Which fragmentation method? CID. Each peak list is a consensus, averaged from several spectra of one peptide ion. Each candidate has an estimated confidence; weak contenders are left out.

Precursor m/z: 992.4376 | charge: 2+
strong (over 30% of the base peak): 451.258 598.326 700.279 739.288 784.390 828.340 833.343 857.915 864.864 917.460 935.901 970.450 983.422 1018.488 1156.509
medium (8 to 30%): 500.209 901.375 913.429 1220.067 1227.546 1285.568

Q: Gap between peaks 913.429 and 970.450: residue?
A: It works out to 57.021, which fits glycine (G) (residue mass 57.021).

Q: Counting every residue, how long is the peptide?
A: 20 residues in total.

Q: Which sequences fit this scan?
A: {"(+42.01)-AAAGGENSGAGEGEGEFYLR": "very high, 99%"}

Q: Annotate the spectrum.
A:
ion	m/z
y3	451.26
y4	598.33
b8	700.28
b9-H2O	739.29
y6	784.39
b10	828.34
y17++	864.86
y7	913.43
y19++	935.90
y8	970.45
p-H2O++	983.42
y10	1156.51
y11	1227.55

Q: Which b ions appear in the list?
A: b8 and b10.

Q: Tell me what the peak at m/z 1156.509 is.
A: m/z 1156.509 = y10; the last 10 residues (GEGEGEFYLR), charge 1+.

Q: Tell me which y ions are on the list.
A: y3, y4, y6, y7, y8, y10, y11, y17 and y19.